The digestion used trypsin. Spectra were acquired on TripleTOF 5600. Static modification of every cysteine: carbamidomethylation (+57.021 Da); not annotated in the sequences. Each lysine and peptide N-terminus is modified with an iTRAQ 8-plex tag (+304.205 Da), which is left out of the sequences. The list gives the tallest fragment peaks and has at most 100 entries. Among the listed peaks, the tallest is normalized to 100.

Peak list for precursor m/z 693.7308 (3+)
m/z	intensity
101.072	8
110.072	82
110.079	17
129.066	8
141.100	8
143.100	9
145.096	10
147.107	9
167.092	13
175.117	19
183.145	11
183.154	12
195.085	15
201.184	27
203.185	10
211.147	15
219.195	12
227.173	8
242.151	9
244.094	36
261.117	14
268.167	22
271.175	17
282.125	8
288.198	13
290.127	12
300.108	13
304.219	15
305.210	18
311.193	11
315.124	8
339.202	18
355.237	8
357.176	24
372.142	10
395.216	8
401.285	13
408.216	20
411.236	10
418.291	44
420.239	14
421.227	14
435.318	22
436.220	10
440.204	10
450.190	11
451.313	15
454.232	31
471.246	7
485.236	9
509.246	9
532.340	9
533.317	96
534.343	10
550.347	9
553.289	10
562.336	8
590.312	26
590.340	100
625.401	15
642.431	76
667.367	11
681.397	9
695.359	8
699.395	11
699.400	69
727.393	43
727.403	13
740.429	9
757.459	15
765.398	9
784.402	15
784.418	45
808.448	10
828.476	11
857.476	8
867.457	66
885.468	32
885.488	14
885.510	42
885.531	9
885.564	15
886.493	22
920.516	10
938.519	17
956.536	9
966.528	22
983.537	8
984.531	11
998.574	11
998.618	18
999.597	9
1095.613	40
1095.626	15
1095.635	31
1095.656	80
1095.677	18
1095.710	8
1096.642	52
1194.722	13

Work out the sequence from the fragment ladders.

The neutral mass is 2078.171 Da for the 3+ precursor at m/z 693.7308.

The y-ion series, read from the C-terminus, with a start of 19.018 (water plus a proton):
y1 175.117: +156.099 = R
y2 288.198: +113.081 = L/I
y3 401.285: +113.087 = L/I
y5 642.431: +241.146 = maybe L/I + Q; order not shown
y6 757.459: +115.028 = D
y? 885.510: +128.051 = maybe Q, or A + G; order not shown
y? 1095.656: +210.146 = maybe L/I + P; order not shown
y? 1194.722: +99.066 = V
MH+ exceeds the last y ion by 884.46, corresponding to a gap, left open

b series from the N-terminal end, starting value H+ (1.007):
b1 418.291: +417.284 = L/I with the terminal +304.21
b2 533.317: +115.026 = D
b3 590.340: +57.023 = G
b4 727.403: +137.063 = H
b5 784.418: +57.015 = G
b6 885.468: +101.050 = T
b7 984.531: +99.063 = V

What the steps support is LDGHGTV{210.146}{128.051}D{241.146}LLR; they leave the rest open. L is written for L/I.

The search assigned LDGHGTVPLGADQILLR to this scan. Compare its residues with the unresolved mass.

PL weighs 210.137, for the gap of 210.146.
GA weighs 128.059, for the gap of 128.051.
QI weighs 241.143, for the gap of 241.146.
Peptide mass: 2078.179 Da (calculated).

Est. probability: 0.99
Ions assigned:
* 175.117 = y1
* 288.198 = y2
* 401.285 = y3
* 642.431 = y5
* 757.459 = y6
* 828.476 = y7
* 885.510 = y8
* 998.618 = y9
* 1095.656 = y10
* 1194.722 = y11
* 418.291 = b1
* 533.317 = b2
* 590.340 = b3
* 727.403 = b4
* 784.418 = b5
* 885.468 = b6
* 984.531 = b7
* 271.175 = y2-NH3
* 625.401 = y5-NH3
* 740.429 = y6-NH3
* 867.457 = b6-H2O
* 966.528 = b7-H2O
* 699.400 = a4
* 857.476 = a6
* 956.536 = a7
* 129.066 = int. GA
* 167.092 = int. GH-CO
* 195.085 = int. GH
* 227.173 = int. IL
* 339.202 = int. PLGA
* 357.176 = int. DQI
* 101.072 = imm Q
* 110.072 = imm H
* 305.210 = intact tag